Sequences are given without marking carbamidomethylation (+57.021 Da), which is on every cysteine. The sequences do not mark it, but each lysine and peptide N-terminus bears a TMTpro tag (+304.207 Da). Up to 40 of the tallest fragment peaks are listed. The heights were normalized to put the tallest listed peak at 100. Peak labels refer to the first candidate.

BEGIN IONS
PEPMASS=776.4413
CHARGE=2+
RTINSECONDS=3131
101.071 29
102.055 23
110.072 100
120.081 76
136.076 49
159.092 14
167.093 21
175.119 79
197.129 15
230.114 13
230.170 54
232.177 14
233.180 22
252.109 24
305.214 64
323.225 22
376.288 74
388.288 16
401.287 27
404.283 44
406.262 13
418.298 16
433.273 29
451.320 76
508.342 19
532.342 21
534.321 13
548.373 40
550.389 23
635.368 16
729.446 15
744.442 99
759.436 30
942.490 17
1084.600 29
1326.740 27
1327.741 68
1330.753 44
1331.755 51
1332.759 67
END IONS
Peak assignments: y1 +R at 175.119, y3 +LL at 401.287, y6 +TQE at 759.436, b1 +V at 404.283, y9-64 at 1084.600, b4-64 at 729.446, a1 at 376.288, precursor-64(2+) at 744.442, Imm-Q at 101.071, Imm-E at 102.055, intact tag at 305.214
Top candidate: VM(+15.99)LETQELLR (prob. 90%)
Modifications: oxidation on M2; Calculated mass: 1550.8663 Da; Precursor error: +1.1 ppm; Matched intensity: 34%; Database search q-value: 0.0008; From protein: Partitioning defective 3 homolog (PARD3, Q8TEW0); Protein's organism: Homo sapiens; Measured neutral mass: 1550.868 Da; Order taken from the database: M2-E4, T5-E7

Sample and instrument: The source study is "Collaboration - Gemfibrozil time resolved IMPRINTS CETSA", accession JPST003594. Sample from Homo sapiens. Conditions of this sample: strain: PC3; fraction: 8. The proteins underwent trypsin digestion. The instrument in this experiment was Q Exactive; ions were fragmented by HCD.